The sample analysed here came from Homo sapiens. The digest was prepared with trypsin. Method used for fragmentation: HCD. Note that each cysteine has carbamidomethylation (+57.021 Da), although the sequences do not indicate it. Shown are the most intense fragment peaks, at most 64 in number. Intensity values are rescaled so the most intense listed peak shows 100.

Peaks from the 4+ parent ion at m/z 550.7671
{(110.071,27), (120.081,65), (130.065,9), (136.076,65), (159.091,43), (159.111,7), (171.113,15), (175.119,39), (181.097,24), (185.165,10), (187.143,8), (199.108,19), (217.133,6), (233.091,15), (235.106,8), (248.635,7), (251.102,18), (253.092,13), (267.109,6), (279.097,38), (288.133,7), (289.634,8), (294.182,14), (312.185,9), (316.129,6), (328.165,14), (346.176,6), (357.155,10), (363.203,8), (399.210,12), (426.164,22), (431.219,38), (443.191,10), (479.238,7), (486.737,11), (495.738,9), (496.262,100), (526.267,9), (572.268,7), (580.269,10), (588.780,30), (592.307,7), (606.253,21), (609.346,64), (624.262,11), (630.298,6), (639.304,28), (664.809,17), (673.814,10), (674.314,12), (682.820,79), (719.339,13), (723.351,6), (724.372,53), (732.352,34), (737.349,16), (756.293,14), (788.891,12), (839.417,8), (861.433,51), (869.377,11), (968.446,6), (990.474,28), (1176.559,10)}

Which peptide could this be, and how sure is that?
YDFPTLVSTWEHDLPSHR
Estimated confidence: very high, 99%

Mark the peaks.
175.119 y1, 399.210 y3, 496.262 y4, 248.635 y4^2+, 609.346 y5, 724.372 y6, 861.433 y7, 431.219 y7^2+, 990.474 y8, 495.738 y8^2+, 1176.559 y9, 588.780 y9^2+, 639.304 y10^2+, 682.820 y11^2+, 732.352 y12^2+, 788.891 y13^2+, 526.267 y13^3+, 839.417 y14^2+, 279.097 b2, 426.164 b3, 624.262 b5, 737.349 b6, 479.238 y4-NH3, 486.737 y8-H2O^2+, 580.269 y9-NH3^2+, 630.298 y10-H2O^2+, 673.814 y11-H2O^2+, 723.351 y12-H2O^2+, 606.253 b5-H2O, 719.339 b6-H2O, 251.102 a2, 171.113 PT-CO internal, 181.097 PT-H2O internal, 199.108 PT internal, 253.092 HD internal, 267.109 EH internal, 288.133 TW internal, 316.129 WE internal, 328.165 FPT-H2O internal, 346.176 FPT internal, 110.071 H immonium, 120.081 F immonium, 136.076 Y immonium, 159.091 W immonium, 674.314 y11-H2O^2+ isotope

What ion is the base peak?
Peak at m/z 496.262, assigned y4: the last 4 residues (PSHR), charge 1+.

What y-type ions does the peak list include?
y1, y3, y4, y5, y6, y7, y8, y9, y10, y11, y12, y13 and y14.

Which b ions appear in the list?
b2, b3, b5 and b6.

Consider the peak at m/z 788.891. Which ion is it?
The signal at m/z 788.891 is annotated y13^2+: the last 13 residues (LVSTWEHDLPSHR), charge 2+.